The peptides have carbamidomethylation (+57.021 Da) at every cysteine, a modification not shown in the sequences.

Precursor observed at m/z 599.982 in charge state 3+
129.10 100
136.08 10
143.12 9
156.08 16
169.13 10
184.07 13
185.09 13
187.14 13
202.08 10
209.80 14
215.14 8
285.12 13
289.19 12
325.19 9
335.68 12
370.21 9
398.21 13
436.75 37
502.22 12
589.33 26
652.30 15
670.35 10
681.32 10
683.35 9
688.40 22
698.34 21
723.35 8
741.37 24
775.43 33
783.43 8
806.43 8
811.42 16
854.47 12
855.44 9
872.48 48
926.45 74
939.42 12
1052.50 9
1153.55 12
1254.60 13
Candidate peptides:
1. ANCRPVLDPSVNSVAAK (confidence 99%)
Molecular formula: C75H128N24O25S
Share of listed intensity explained: 67%
Protein match: DNA replication licensing factor MCM2 (TGGT1_214970, S7W5U3)
Residues: 843-859
Species: Toxoplasma gondii
Observed mass: 1796.924 Da
Order not shown by the fragments: A1-R4, P5-V6, N12-V14, A15-K17
Marked peaks:
129.10	y1-H2O
184.07	internal-NS-H2O
185.09	internal-PS
202.08	internal-NS
289.19	y3
398.21	internal-PSVN
436.75	y9²⁺
502.22	b4
589.33	y6
670.35	a6
688.40	y7
698.34	b6
775.43	y8
783.43	a7
811.42	b7
854.47	y9-H2O
855.44	y16-NH3²⁺
872.48	y9
926.45	b8

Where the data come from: The analysed material came from Toxoplasma gondii GT1. For digestion, trypsin was used. Instrument: Q Exactive.